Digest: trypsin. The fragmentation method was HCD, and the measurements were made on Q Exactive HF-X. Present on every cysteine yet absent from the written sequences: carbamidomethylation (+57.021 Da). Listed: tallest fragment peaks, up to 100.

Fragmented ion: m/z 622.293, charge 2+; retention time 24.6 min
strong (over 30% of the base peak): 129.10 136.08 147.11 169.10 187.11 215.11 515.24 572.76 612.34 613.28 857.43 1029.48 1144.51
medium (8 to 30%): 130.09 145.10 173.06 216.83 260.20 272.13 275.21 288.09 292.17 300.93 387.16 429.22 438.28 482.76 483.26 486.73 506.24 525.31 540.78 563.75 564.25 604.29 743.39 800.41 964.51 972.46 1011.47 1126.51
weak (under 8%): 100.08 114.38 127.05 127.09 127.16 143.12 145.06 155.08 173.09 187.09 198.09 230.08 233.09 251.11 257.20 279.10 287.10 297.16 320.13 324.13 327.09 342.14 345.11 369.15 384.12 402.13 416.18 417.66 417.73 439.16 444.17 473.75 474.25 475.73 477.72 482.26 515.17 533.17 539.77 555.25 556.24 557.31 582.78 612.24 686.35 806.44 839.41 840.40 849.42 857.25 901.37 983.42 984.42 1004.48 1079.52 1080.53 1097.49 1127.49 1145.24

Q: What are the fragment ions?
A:
| m/z | ion |
|---|---|
| 215.11 | b2+ |
| 1029.48 | y10+ |
| 857.43 | y8+ |
| 187.11 | a2+ |
| 572.76 | y11++ |
| 515.24 | y10++ |
| 1144.51 | y11+ |
| 129.10 | y1-H2O+ |
| 147.11 | y1+ |
| 612.34 | y5+ |
| 136.08 | Y immonium |
| 613.28 | precursor-H2O++ |
| 130.09 | y1-NH3+ |
| 800.41 | y7+ |
| 429.22 | y8++ |
| 387.16 | b4+ |
| 272.13 | b3+ |
| 275.21 | y2+ |
| 743.39 | y6+ |
| 972.46 | y9+ |
| 438.28 | y3+ |
| 1126.51 | y11-H2O+ |
| 525.31 | y4+ |
| 173.06 | internal DG |
| 564.25 | y11-H2O++ iso1 |
| 288.09 | internal DGD |
| 563.75 | y11-H2O++ |
| 486.73 | y9++ |
| 506.24 | y10-H2O++ |
| 292.17 | internal YK |
| 1011.47 | y10-H2O+ |
| 369.15 | b4-H2O+ |
| 1127.49 | y11-NH3+ |
| 345.11 | internal DGDG |
| 145.06 | internal DG-CO |
| 230.08 | internal GDG |
| 257.20 | y2-H2O+ |
| 251.11 | internal SY |
| 287.10 | internal GDGG |
| 233.09 | internal SY-H2O |
| 840.40 | y8-NH3+ |

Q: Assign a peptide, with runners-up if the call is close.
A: {"VDGDGGMSSYKK": 0.99}

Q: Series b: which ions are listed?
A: b2, b3 and b4.

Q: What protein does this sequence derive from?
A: Lactonase family protein (RAK27_01420, A0AAW9JP01, Carnobacterium maltaromaticum), residues 60 to 71.